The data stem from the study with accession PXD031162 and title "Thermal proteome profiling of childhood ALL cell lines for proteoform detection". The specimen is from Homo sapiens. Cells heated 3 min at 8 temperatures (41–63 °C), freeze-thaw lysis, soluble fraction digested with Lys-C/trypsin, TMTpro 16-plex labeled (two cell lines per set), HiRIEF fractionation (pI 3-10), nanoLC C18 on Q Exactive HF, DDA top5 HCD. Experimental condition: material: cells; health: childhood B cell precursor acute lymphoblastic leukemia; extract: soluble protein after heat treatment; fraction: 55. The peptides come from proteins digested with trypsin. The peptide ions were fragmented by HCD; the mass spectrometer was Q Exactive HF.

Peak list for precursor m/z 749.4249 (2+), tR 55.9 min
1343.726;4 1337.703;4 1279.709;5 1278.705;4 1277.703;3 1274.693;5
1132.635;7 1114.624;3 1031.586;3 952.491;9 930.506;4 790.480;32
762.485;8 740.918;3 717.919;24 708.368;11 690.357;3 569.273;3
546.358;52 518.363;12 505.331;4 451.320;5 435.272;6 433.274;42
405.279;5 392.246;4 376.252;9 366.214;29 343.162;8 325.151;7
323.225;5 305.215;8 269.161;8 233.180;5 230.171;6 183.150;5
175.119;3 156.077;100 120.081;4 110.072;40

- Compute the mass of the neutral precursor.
  (m/z − 1.00728) × 2 = 1496.835 Da.

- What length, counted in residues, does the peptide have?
  Residues: 11.

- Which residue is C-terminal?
  H, that is, histidine.

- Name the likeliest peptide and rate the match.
  [TMTpro]-QIPFPSGTPLH (99%)

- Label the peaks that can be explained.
  imm. H = 110.072, imm. F = 120.081, y1+ = 156.077, y2+ = 269.161, intact tag = 305.215, int(PSGT) = 343.162, y3+ = 366.214, a1+ = 405.279, b1+ = 433.274, a2+ = 518.363, b2+ = 546.358, y7-H2O+ = 690.357, y7+ = 708.368, a4+ = 762.485, b4+ = 790.480, y9+ = 952.491, b7+ = 1031.586, b8-H2O+ = 1114.624, b8+ = 1132.635

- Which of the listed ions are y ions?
  y1, y2, y3, y7 and y9.

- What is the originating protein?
  Aminoacyl tRNA synthase complex-interacting multifunctional protein 1 (AIMP1, Q12904), residues 77 to 87.

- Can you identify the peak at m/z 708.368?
  The peak at m/z 708.368 belongs to y7+, i.e. the last 7 residues (PSGTPLH), charge 1+.

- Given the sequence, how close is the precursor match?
  Calculated m/z: 749.4229; error: +2.7 ppm.